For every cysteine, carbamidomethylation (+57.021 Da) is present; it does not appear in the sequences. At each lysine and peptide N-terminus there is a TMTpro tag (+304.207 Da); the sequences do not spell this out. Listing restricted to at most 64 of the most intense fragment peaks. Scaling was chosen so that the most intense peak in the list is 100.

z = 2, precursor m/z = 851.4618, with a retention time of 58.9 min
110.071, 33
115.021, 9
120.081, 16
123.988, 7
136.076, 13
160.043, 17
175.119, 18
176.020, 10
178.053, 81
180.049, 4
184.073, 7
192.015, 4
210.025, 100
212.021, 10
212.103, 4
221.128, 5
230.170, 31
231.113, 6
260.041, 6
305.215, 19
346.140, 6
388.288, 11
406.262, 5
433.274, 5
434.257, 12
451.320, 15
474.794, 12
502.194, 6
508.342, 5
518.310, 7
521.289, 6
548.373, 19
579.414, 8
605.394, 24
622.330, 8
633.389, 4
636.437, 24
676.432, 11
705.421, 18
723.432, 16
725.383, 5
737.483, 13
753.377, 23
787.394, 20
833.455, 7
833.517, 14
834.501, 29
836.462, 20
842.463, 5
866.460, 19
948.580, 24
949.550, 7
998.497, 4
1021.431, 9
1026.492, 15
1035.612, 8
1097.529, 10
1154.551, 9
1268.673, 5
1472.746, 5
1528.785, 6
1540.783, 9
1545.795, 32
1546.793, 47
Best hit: ESTMICAGPK - 0.99
Molecular formula: C60[13C]14H126N14[15N]4O22S2; Monoisotopic mass: 1700.9087 Da; Explained intensity: 24%; Backbone bonds with an ion: 8 of 9; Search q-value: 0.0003; From protein: Leucine-rich repeat transmembrane neuronal protein 4 (Lrrtm4, Q80XG9); Precursor neutral mass: 1700.909 Da; Residues the ladder does not order: T3-M4
Assigned peaks: {"y1": 451.320, "y2": 548.373, "y3": 605.394, "y4": 676.432, "y5": 836.462, "y6": 949.550, "y9": 1268.673, "b1": 434.257, "b2": 521.289, "b4": 753.377, "b5": 866.460, "b6": 1026.492, "b7": 1097.529, "b8": 1154.551, "a1": 406.262, "a4": 725.383, "a6": 998.497, "prec-H2O++": 842.463, "intact tag": 305.215}

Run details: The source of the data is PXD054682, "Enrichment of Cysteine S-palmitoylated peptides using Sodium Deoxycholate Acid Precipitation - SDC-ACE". Species in the dataset: Acyrthosiphon pisum and Mus musculus. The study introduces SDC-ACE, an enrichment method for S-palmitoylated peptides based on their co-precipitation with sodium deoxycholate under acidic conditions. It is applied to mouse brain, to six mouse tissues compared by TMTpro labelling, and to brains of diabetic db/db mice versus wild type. Sample conditions: material: tissue membrane protein fraction (pooled TMT mix of six tissues); tmt channels: kidney, heart, brain, liver, brown adipose tissue, white adipose tissue (2 replicates each), tissue mixture; extract: SDC-ACE enriched de-palmitoylated peptides; method: TMTpro labelling, high pH RP fractionation, Orbitrap Exploris 480, HCD; fraction: high pH fraction 05. The protease here was trypsin. Fragmentation method: HCD.